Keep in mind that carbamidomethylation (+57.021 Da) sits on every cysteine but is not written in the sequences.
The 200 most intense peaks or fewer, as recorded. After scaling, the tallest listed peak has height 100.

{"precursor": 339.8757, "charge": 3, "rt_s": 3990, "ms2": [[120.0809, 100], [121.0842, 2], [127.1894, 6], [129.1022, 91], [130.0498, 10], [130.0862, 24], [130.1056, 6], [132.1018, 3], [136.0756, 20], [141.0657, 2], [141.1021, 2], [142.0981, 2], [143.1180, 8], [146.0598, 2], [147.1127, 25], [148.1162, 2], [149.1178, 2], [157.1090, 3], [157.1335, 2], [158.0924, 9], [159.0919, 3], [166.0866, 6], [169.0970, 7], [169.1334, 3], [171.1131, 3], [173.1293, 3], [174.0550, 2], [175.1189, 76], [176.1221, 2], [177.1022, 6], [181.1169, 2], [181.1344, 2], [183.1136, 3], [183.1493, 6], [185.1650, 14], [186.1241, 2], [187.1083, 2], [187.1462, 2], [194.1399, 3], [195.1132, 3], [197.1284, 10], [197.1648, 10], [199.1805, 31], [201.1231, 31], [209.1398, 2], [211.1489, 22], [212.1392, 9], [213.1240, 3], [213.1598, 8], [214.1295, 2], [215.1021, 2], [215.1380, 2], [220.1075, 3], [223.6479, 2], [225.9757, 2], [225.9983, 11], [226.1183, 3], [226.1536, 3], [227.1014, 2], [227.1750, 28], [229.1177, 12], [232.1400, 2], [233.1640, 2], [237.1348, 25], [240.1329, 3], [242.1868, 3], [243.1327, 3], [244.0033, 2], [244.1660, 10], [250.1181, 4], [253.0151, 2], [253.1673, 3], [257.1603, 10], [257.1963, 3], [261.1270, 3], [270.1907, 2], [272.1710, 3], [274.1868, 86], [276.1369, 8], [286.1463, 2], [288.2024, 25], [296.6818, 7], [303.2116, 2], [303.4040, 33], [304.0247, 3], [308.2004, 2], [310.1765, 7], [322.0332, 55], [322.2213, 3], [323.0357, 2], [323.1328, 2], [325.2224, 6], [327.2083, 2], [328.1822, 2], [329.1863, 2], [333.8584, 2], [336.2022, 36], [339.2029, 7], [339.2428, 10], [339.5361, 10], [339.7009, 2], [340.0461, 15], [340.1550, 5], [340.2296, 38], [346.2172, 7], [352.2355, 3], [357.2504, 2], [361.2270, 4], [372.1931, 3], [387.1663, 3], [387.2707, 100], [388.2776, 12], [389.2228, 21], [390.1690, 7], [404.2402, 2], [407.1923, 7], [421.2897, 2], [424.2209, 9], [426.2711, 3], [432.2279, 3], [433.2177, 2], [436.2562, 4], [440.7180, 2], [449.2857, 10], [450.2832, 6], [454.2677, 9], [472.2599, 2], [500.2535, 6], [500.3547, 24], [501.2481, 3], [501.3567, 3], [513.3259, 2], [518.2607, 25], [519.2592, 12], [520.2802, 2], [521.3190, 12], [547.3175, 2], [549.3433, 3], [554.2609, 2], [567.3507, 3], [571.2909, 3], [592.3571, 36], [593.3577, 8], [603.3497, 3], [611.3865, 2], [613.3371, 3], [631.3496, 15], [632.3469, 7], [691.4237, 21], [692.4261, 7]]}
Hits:
1. KM[+15.9949]IELLVR (near certain)
Molecular formula: C45H84N12O12S | Monoisotopic mass: 1016.6052 Da | Precursor error: +0.0 ppm | Share of listed intensity explained: 30%
Interpreted peaks:
- y1-H2O, 157.1090
- y1-NH3, 158.0924
- y1, 175.1189
- y1 isotope, 176.1221
- y3^2, 194.1399
- b3^2, 195.1132
- b2-CH4SO, 212.1392
- y2-NH3, 257.1603
- y2, 274.1868
- b2, 276.1369
- b3-CH4SO, 325.2224
- a3, 361.2270
- b3-NH3, 372.1931
- y3, 387.2707
- y3 isotope, 388.2776
- b3, 389.2228
- internal M[+15.9949]IE, 390.1690
- y7-H2O^2, 436.2562
- b4-CH4SO, 454.2677
- b4-H2O, 500.2535
- y4, 500.3547
- y4 isotope, 501.3567
- b4, 518.2607
- b4 isotope, 519.2592
- b5-CH4SO, 567.3507
- a5, 603.3497
- y5-H2O, 611.3865
- b5-H2O, 613.3371
- b5, 631.3496

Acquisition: Digestion was done with trypsin. Note that fragmentation was by HCD.